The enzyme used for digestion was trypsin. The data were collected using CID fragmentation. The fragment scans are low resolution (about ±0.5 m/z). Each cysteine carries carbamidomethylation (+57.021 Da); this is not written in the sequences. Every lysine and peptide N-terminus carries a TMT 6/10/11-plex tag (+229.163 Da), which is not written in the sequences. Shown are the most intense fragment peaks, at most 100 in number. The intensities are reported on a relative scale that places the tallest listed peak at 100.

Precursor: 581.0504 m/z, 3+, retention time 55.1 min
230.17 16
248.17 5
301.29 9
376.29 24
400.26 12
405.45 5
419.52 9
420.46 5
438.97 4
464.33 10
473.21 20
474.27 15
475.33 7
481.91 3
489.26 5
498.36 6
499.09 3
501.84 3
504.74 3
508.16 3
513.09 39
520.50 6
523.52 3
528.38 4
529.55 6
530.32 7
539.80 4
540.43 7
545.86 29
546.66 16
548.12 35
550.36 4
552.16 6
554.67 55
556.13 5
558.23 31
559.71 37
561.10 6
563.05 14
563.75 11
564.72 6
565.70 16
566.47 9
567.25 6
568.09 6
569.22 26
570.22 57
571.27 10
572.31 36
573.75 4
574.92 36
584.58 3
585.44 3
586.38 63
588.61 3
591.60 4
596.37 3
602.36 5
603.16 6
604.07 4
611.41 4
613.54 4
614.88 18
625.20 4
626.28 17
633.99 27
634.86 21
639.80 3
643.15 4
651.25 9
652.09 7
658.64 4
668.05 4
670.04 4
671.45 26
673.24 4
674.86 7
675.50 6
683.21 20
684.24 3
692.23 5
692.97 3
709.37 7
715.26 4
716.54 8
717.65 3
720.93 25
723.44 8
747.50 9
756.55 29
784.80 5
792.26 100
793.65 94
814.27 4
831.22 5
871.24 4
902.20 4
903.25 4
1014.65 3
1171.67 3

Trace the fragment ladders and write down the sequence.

In neutral form, the 3+ precursor at m/z 581.0504 has a mass of 1740.129 Da.

Stepping through the y ions from the C-terminus, beginning from water plus a proton (19.018):
y1 376.29: +357.27 = K(+229.16)
y2 473.21: +96.92 = P
y3 570.22: +97.01 = P
Subtract the last y ion from the whole peptide (MH+): 1170.92 = unidentified residues

Take a proton (1.007) as the start and read the b series from the N-terminus:
b1 301.29: +300.28 = A with the terminal +229.16
b2 400.26: +98.97 = V
b3 513.09: +112.83 = L/I
b4 626.28: +113.19 = L/I
b6 814.27: +187.99 = tentatively G + M, or S + T, order unknown
b7 1171.67: +357.40 = K(+229.16)
The whole peptide (MH+ - H2O) lies 551.46 above the last b ion, matching unidentified residues

Reading, N- to C-terminus: AVLL[187.99]KPPK (unresolved stretches are given as masses). L is written for L/I.

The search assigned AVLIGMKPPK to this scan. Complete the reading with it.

187.99 Da is GM, whose residues add up to 188.062.
The whole peptide comes to 1740.130 Da, against 1740.129 measured.

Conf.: almost certain, 99%
What each peak is: b1 = 301.29, y1 = 376.29, b2 = 400.26, y4++ = 464.33, y2 = 473.21, b3 = 513.09, y6++ = 558.23, y3 = 570.22, y3 isotope = 571.27, parent-H2O+++ = 574.92, b7++ = 586.38, y7++ = 614.88, b4 = 626.28, y8++ = 671.45, b5 or b9++ = 683.21, y9++ = 720.93, b6 = 814.27, b7 = 1171.67